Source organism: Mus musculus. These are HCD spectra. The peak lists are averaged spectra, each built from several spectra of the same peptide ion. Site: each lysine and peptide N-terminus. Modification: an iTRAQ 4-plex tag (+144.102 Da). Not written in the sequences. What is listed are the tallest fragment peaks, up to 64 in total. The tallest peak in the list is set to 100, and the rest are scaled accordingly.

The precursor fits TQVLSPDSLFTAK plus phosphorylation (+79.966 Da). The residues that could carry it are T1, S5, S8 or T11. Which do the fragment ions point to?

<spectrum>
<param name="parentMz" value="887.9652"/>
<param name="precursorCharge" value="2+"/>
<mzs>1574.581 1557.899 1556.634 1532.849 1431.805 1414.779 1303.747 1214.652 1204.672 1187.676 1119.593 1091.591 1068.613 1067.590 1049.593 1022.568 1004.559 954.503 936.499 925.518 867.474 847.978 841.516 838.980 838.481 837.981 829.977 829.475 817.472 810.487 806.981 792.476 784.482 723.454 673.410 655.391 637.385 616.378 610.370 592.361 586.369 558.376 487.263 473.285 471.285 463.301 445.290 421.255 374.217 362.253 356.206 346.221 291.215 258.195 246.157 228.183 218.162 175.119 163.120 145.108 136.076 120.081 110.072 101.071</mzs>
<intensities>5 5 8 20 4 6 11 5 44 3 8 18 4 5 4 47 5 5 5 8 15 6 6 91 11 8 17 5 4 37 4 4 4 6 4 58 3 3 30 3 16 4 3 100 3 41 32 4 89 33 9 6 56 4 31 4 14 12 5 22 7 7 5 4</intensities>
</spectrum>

Checked against y6+ at 810.487, y7+ at 925.518 and y8+ at 1022.568: S5 fits, no fit for S8. Ion evidence (b1+ at 246.157, b2+ at 374.217 and b3+ at 473.285) fits S5, not T1. S5, not T11, is consistent with y3+ at 463.301, y6+ at 810.487 and y8+ at 1022.568. Result: site S5, TQVLS[Phospho]PDSLFTAK.

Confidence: 0.99
Peak annotations:
ion	m/z
immonium Q	101.071
immonium F	120.081
whole tag	145.108
a1+	218.162
b1+	246.157
y1+	291.215
a2+	346.221
b2-H2O+	356.206
y2+	362.253
b2+	374.217
a3+	445.290
y3+	463.301
b3+	473.285
a4+	558.376
b4+	586.369
y4-H2O+	592.361
y4+	610.370
b5-H3PO4+	655.391
y5+	723.454
y6-H2O+	792.476
y6+	810.487
precursor-H3PO4++	838.980
b7-H3PO4+	867.474
y7+	925.518
b8-H3PO4+	954.503
y8-H2O+	1004.559
y8+	1022.568
b9-H3PO4+	1067.590
y9-H3PO4+	1091.591
y10-H3PO4+	1204.672
b10-H3PO4+	1214.652
y11-H3PO4+	1303.747
y12-H3PO4+	1431.805